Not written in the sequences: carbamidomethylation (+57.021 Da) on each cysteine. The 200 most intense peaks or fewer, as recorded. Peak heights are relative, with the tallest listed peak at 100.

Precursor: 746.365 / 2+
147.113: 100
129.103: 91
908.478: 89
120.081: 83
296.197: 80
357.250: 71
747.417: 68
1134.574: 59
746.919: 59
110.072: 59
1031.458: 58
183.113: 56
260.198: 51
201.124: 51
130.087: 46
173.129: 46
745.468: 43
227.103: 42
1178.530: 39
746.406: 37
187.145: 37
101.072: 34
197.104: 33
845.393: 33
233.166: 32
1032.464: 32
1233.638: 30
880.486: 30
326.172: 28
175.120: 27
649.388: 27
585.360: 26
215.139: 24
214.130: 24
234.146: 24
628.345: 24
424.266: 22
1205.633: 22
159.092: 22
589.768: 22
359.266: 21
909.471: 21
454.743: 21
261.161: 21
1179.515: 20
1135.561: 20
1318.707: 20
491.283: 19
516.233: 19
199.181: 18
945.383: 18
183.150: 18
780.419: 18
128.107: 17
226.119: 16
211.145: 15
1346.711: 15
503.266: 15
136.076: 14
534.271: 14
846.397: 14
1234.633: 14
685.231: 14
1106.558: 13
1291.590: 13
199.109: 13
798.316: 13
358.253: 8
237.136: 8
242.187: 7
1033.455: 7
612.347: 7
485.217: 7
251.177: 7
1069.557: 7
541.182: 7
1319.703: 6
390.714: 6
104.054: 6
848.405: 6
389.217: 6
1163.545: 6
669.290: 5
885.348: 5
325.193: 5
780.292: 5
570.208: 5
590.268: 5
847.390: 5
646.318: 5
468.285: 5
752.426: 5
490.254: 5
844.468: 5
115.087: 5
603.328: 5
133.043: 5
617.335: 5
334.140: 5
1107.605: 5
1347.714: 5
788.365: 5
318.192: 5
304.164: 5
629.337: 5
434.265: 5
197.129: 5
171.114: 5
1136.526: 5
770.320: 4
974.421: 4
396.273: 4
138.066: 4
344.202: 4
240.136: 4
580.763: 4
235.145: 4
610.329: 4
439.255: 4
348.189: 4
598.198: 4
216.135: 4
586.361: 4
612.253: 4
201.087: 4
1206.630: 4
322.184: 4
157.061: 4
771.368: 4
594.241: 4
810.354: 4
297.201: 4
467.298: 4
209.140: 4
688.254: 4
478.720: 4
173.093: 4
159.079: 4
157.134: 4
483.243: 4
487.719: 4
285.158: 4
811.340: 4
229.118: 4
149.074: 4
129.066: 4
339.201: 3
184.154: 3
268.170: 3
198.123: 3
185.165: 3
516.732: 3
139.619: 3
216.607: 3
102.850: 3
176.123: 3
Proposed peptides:
* VTLFGEGCHGSLSK	very strong, 99%
Share of listed intensity explained: 36% | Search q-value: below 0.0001 | From protein: Electron transfer flavoprotein-ubiquinone oxidoreductase (NCU04768, Q7S640) | Taxon: Neurospora crassa
Annotated peaks:
147.113: y1
234.146: y2
434.265: y4
491.283: y5
628.345: y6
788.365: y7
845.393: y8
487.719: y9²⁺
1031.458: y10
516.233: y10²⁺
1178.530: y11
589.768: y11²⁺
646.318: y12²⁺
201.124: b2
129.103: y1-H2O
130.087: y1-NH3
216.135: y2-H2O
610.329: y6-H2O
478.720: y9-H2O²⁺
580.763: y11-H2O²⁺
183.113: b2-H2O
296.197: b3-H2O
629.337: b6-H2O
173.129: a2
334.140: internal-FGE
110.072: H immonium
120.081: F immonium
133.043: C(cam) immonium
297.201: b3-H2O+i
516.732: y10²⁺+i
590.268: y11²⁺+i
846.397: y8+i
1032.464: y10+i

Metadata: The sample was obtained from Neurospora crassa. The sample: strain: FGSC 2489; genotype: wild type; medium: Vogel's salts, pre-grown on 2% sucrose; treatment: D-galacturonic acid + L-rhamnose; dose: 1 mM each; time: 2 minute. Digestion was done with trypsin. Measured on Q Exactive.